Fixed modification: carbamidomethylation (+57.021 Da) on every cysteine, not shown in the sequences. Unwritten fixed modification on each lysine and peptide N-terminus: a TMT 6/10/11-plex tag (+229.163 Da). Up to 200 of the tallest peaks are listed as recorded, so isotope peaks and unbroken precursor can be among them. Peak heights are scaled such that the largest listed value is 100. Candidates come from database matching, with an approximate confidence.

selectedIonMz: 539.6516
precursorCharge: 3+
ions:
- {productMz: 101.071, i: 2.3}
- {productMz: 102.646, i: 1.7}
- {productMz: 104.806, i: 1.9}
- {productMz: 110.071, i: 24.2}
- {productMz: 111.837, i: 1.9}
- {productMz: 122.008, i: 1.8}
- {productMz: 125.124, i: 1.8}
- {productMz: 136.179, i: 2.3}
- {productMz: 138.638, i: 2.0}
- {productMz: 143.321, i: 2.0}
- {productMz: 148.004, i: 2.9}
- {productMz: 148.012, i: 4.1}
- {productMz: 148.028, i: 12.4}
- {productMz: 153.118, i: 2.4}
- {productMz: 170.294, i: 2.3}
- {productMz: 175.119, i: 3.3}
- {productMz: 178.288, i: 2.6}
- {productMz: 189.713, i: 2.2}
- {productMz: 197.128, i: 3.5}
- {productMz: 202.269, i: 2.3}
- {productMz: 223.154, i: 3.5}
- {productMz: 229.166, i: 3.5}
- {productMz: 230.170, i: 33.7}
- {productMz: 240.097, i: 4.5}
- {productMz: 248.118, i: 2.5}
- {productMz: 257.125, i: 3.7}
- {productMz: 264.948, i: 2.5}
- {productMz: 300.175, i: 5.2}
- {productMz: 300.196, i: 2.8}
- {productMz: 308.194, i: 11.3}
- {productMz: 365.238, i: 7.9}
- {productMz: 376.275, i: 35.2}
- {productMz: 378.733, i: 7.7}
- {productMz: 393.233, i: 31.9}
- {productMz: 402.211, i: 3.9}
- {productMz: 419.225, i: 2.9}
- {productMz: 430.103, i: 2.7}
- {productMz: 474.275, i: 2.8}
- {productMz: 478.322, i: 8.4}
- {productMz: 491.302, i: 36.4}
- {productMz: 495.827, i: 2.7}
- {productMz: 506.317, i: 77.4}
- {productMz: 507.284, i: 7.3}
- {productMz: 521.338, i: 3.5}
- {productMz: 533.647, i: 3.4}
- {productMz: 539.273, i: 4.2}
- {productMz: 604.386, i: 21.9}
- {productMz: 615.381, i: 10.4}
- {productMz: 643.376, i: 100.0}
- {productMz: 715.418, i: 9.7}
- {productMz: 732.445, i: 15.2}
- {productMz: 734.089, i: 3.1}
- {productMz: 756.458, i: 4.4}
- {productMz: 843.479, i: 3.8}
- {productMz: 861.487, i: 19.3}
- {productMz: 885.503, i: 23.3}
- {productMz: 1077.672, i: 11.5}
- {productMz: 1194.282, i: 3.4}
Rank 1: YIHIEQLDK, probability 0.99
PTMs: only the fixed ones
Elemental formula: C69[13C]8H123N15[15N]2O20
Calculated monoisotopic mass: 1615.9339 Da
Precursor mass error: -0.6 ppm
Matched intensity: 79%
Backbone bonds with an ion: 8 of 8
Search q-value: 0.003
Protein: E3 ubiquitin-protein ligase HUWE1 (Huwe1, Q7TMY8)
Precursor neutral mass: 1615.933 Da
Residues whose order the peaks leave open: none
Fragment matches:
* 101.071 = Q immonium
* 110.071 = H immonium
* 230.170 = tag ion
* 365.238 = a(1)
* 376.275 = y(1)
* 378.733 = b(4)(2+)
* 393.233 = b(1)
* 474.275 = y(2)-17
* 478.322 = a(2)
* 491.302 = y(2)
* 506.317 = b(2)
* 507.284 = b(6)(2+)
* 533.647 = precursor-18(3+)
* 604.386 = y(3)
* 615.381 = a(3)
* 643.376 = b(3)
* 715.418 = y(4)-17
* 732.445 = y(4)
* 756.458 = b(4)
* 843.479 = y(5)-18
* 861.487 = y(5)
* 885.503 = b(5)

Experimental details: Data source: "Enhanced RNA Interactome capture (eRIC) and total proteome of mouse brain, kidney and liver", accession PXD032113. Sample origin: Mus musculus. Ex vivo enhanced RNA interactome capture (eRIC) was used to define the RNA-bound proteomes of mouse brain, kidney and liver, comparing UV-crosslinked organ cryosections with non-crosslinked controls and with the total proteome input. Sample details: strain: C57BL/6J; genotype: wild type. The peptides come from proteins digested with trypsin. Spectra from Orbitrap Fusion Lumos.